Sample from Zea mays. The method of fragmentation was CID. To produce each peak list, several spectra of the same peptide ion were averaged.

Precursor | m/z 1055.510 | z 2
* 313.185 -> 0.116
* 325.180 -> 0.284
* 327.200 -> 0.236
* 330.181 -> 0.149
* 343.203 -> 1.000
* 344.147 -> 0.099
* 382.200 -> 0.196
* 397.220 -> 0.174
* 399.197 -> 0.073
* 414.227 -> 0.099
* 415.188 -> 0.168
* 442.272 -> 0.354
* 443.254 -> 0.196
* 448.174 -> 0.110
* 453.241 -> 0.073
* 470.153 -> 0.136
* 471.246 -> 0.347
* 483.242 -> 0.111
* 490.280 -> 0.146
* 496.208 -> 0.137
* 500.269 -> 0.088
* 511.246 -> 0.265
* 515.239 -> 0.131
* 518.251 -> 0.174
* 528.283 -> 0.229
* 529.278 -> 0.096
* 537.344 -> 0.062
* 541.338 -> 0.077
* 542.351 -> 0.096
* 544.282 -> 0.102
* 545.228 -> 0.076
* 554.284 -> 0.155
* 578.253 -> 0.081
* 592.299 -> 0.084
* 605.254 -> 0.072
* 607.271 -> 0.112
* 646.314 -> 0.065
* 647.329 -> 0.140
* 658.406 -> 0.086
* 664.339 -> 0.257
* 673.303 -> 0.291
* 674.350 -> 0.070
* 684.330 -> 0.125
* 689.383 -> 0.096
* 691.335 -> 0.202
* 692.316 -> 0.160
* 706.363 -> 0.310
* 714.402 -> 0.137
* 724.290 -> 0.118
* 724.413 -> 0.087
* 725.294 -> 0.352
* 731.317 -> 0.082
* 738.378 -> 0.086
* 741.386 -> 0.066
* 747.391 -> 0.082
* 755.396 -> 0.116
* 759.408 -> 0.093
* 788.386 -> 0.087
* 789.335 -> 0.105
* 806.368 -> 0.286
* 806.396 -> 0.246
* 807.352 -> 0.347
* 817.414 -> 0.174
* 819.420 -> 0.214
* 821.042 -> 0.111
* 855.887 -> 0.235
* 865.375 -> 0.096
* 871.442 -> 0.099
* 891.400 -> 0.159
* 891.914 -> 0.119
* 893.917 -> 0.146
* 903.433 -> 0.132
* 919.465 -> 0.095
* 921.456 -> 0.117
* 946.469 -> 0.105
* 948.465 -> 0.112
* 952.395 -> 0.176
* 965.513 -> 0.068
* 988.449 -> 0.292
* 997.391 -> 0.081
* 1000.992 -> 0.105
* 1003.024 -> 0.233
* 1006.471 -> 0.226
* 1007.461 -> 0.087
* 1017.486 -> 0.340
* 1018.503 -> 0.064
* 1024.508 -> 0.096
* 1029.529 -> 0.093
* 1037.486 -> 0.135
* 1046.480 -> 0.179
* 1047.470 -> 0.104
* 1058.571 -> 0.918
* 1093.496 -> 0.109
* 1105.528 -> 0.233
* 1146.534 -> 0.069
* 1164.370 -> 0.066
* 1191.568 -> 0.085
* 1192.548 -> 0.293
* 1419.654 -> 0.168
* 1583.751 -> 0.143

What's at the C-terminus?
Arginine [R].

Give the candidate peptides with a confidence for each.
GSALAAGYDLSSAEEM(ox)VVPAR
Probability: 0.99

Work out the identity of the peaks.
343.203 → y3
442.272 → y4
541.338 → y5
817.414 → y7
946.469 → y8
1017.486 → y9
1191.568 → y11
1419.654 → y13
855.887 → y16++
891.400 → y17++
471.246 → b6
528.283 → b7
691.335 → b8
806.368 → b9
919.465 → b10
1006.471 → b11
1093.496 → b12
1018.503 → y20-NH3++
382.200 → b5-H2O
453.241 → b6-H2O
673.303 → b8-H2O
988.449 → b11-H2O
1146.534 → b13-H2O
443.254 → a6
500.269 → a7
1046.480 → prec-H2O++
313.185 → internal-LAAG
327.200 → internal-ALAA
529.278 → b7 iso1
891.914 → y17++ iso1
1007.461 → b11 iso1